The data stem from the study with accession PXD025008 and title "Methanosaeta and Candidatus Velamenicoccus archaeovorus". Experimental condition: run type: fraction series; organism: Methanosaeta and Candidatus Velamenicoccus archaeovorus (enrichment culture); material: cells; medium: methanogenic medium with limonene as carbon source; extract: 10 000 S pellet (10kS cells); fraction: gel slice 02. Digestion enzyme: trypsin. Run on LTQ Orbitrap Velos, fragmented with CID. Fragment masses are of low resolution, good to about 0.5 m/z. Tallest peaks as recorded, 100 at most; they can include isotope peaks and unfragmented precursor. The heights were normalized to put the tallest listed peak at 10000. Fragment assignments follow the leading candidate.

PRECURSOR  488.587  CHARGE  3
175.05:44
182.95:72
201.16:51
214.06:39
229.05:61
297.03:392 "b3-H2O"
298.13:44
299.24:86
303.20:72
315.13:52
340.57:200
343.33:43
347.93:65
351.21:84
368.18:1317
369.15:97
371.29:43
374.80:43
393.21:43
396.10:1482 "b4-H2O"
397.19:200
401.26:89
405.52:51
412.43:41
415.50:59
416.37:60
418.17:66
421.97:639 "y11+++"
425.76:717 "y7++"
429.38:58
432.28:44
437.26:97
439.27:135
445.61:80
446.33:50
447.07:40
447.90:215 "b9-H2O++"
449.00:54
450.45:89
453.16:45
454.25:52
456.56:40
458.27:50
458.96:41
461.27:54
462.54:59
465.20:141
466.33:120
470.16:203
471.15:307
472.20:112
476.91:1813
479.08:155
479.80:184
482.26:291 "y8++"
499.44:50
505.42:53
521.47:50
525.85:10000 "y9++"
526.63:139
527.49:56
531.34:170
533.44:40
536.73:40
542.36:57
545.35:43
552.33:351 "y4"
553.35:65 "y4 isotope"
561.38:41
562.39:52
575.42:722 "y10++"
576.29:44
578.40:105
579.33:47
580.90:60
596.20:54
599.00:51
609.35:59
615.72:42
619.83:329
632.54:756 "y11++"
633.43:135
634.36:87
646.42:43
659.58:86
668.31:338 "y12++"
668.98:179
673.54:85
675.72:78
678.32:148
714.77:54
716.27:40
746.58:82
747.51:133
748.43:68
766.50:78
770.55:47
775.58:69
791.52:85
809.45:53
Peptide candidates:
#1 EANVSLGLKDFDR 99%
PTMs: none
Chemical formula: C63H102N18O22
Calculated monoisotopic mass: 1462.7416 Da
Matched intensity: 61%
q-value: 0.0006
Neutral mass: 1462.739 Da
Order not fixed by the main ion series: G7-K9, D10-R13